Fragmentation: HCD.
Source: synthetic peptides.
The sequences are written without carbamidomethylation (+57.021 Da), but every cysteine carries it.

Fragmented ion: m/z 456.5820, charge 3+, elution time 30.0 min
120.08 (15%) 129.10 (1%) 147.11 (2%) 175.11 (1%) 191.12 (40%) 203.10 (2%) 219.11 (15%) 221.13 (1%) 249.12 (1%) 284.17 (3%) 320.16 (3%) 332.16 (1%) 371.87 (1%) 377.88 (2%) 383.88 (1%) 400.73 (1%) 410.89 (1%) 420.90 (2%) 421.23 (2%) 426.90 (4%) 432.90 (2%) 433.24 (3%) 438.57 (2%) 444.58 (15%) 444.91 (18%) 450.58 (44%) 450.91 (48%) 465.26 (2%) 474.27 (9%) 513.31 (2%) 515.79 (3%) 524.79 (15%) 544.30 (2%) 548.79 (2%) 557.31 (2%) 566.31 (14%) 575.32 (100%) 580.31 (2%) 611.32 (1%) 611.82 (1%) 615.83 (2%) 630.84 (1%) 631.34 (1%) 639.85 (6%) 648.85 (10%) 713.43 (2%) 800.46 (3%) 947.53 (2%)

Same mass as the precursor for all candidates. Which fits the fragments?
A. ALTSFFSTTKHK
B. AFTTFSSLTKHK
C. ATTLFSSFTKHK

Best fit: B
b and y ions matched in the spectrum: 5 for A, 14 for B and 5 for C.

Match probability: 0.99
Peak annotations:
575.32 y10++
450.91 parent-H2O+++ isotope
450.58 parent-H2O+++
191.12 a2
524.79 y9++
219.11 b2
120.08 imm. F
566.31 y10-H2O++
648.85 y11++
474.27 y8++
639.85 y11-H2O++
515.79 y9-H2O++
800.46 y7
284.17 y2
433.24 y11+++ isotope
320.16 b3
947.53 y8
513.31 y4
203.10 int(TT)
465.26 y8-H2O++
432.90 y11+++
147.11 y1
713.43 y6
129.10 y1-H2O
611.82 b11++ isotope
611.32 b11++
400.73 y7++
175.11 int(TT-CO)
221.13 int(FT-CO)
249.12 int(FT)
383.88 y10+++